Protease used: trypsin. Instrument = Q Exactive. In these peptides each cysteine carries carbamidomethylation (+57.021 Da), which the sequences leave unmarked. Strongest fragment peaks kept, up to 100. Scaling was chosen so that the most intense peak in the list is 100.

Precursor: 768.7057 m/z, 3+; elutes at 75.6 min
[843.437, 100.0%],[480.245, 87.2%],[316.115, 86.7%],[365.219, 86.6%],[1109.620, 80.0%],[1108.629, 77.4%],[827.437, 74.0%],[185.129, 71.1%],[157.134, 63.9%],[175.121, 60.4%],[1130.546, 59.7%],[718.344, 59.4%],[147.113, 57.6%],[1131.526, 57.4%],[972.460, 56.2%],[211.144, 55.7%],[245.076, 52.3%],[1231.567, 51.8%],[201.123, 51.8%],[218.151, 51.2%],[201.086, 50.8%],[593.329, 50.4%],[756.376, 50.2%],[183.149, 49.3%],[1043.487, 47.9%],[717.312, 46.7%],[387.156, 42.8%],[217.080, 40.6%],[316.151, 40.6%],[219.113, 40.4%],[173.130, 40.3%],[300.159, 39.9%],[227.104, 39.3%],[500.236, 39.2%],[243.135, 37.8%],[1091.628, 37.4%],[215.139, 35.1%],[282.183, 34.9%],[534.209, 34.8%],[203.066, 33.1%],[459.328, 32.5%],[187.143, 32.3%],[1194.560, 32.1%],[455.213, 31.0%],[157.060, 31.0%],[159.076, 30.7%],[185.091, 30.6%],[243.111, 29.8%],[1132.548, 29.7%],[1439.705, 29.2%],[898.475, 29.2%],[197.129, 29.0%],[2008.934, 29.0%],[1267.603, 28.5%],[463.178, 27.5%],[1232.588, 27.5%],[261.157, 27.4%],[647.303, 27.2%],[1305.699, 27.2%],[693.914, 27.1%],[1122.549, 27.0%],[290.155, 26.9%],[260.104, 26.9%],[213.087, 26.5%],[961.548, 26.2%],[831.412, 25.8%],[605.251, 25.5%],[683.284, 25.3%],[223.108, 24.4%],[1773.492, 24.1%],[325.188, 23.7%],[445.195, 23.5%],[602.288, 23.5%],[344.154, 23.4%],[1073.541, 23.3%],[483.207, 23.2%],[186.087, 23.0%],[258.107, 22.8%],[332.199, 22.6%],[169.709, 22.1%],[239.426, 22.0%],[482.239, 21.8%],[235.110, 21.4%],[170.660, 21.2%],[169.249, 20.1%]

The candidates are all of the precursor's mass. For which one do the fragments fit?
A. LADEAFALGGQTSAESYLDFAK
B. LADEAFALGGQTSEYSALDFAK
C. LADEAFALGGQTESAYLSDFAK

It's A: LADEAFALGGQTSAESYLDFAK. The counts of b and y ions that match are 17 for A, 15 for B and 14 for C.

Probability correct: 99%
Fragment assignments: 843.44 y7, 480.25 y4, 316.12 internal ADE, 365.22 y3, 185.13 b2, 157.13 a2, 1130.55 y10, 718.34 b7, 147.11 y1, 972.46 y8, 1231.57 y11, 201.12 y2-NH3, 218.15 y2, 593.33 y5, 1043.49 y9, 300.16 b3, 500.24 b5, 243.11 internal GGQ, 647.30 b6, 831.41 b8, 344.15 internal GGQT, 1073.54 b11, 332.20 internal FAL